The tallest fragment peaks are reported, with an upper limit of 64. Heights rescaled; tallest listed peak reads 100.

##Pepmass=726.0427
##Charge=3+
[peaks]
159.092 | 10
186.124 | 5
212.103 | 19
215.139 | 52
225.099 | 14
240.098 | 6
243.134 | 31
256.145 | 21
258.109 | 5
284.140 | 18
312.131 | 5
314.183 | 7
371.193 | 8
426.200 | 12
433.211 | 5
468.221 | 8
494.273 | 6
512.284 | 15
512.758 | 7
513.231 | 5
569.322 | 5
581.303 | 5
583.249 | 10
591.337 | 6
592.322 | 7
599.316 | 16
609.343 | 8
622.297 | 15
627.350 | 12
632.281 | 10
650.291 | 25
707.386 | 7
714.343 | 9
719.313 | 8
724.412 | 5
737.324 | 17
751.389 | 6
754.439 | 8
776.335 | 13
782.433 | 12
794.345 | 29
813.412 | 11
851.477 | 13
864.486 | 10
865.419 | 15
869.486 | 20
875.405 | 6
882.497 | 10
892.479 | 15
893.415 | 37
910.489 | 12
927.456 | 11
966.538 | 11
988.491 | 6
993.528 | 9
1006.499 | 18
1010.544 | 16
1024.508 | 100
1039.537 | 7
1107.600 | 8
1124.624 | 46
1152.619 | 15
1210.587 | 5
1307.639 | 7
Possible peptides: {"LEQGKAKNPWPNVDSHSGVL": "99%"}
Molecular formula: C96H150N28O30; Theoretical neutral mass: 2175.1073 Da; Intensity explained: 64%; Cleavages seen: 11 of 19; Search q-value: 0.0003; Taxon: Caenorhabditis elegans; Measured neutral mass: 2175.106 Da; Order not fixed by the main ion series: L1-E2, G4-A6, K7-N8, H16-L20
Peak identities:
159.092: Imm-W
186.124: internal-GK
212.103: internal-NP
215.139: a2
225.099: internal-SH
240.098: internal-EQ-H2O
243.134: b2
256.145: internal-PW-CO
258.109: internal-EQ
284.140: internal-PW
312.131: internal-SHS
314.183: internal-QGK
371.193: b3
426.200: internal-PNVD
494.273: y5-H2O
512.284: y5
512.758: y10++
513.231: internal-PNVDS
581.303: y6-H2O
599.316: y6
609.343: b6-H2O
627.350: b6
650.291: internal-PNVDSH
714.343: y7
813.412: y8
851.477: b8-H2O
869.486: b8
927.456: y9
966.538: b9
1006.499: y10-H2O
1024.508: y10
1124.624: a10
1152.619: b10
1210.587: y11
1307.639: y12

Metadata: Taxon: Caenorhabditis elegans. Meiotic nuclei isolated from young adults; anti-HA immunoprecipitation of SYP-4::HA, SDS-PAGE, in-gel trypsin or chymotrypsin digestion; nanoLC C18 (HSS T3) coupled to Orbitrap Fusion Lumos, positive mode, data-dependent MS/MS; Mascot search with phospho (STY). Protease used: chymotrypsin.